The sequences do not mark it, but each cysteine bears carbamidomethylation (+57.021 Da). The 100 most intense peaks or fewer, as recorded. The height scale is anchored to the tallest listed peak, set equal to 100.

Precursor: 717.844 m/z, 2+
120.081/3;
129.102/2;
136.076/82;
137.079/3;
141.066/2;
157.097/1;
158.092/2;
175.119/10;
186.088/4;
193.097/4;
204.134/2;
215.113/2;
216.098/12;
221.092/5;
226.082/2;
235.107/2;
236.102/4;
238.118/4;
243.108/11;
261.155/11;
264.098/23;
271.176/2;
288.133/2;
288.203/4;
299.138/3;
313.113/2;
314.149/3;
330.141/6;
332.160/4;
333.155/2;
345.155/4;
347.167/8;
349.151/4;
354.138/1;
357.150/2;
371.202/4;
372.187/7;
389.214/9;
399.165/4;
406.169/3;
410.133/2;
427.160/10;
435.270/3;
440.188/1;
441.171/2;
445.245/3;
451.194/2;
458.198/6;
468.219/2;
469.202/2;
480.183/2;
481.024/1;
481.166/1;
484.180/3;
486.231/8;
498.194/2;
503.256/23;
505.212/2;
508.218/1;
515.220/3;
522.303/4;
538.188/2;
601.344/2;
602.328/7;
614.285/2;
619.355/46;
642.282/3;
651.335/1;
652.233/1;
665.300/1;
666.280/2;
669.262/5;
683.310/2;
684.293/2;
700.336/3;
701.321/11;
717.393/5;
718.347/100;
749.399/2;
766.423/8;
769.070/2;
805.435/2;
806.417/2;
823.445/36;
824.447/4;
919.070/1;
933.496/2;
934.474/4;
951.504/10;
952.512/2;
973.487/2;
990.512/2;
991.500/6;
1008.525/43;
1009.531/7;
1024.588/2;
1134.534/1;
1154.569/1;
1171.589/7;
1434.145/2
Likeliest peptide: (carb)-GYYGQGFPSFLR, 99%
Chemical formula: C68H91N17O18 | Matched intensity: 58% | Backbone bonds with an ion: 10 of 11 | Measured neutral mass: 1433.673 Da | Order taken from the database: G1-Y2
Ion assignments:
175.119	y1+
288.203	y2+
435.270	y3+
522.303	y4+
619.355	y5+
766.423	y6+
823.445	y7+
951.504	y8+
1008.525	y9+
1171.589	y10+
264.098	b2+
427.160	b3+
484.180	b4+
669.262	b6+
158.092	y1-NH3+
271.176	y2-NH3+
601.344	y5-H2O+
602.328	y5-NH3+
749.399	y6-NH3+
805.435	y7-H2O+
806.417	y7-NH3+
933.496	y8-H2O+
934.474	y8-NH3+
990.512	y9-H2O+
991.500	y9-NH3+
1154.569	y10-NH3+
652.233	b6-NH3+
236.102	a2+
399.165	a3+
186.088	int GQ
193.097	int YG-CO
221.092	int YG
235.107	int SF
243.108	int GQG
314.149	int FPS-H2O
332.160	int FPS
333.155	int QGF
349.151	int YGQ
406.169	int YGQG
445.245	int PSFL
120.081	Imm-F
136.076	Imm-Y
137.079	Imm-Y M+1
824.447	y7+ M+1
952.512	y8+ M+1
1009.531	y9+ M+1

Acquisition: Sample origin: Homo sapiens. Sample conditions: clinical group: histologically normal; time: adult; material: monocytes; extract: basic reversed-phase peptide fractionation; method: basic reversed-phase fractionation, LTQ Orbitrap Elite; fraction: 04. Fragmentation method: HCD.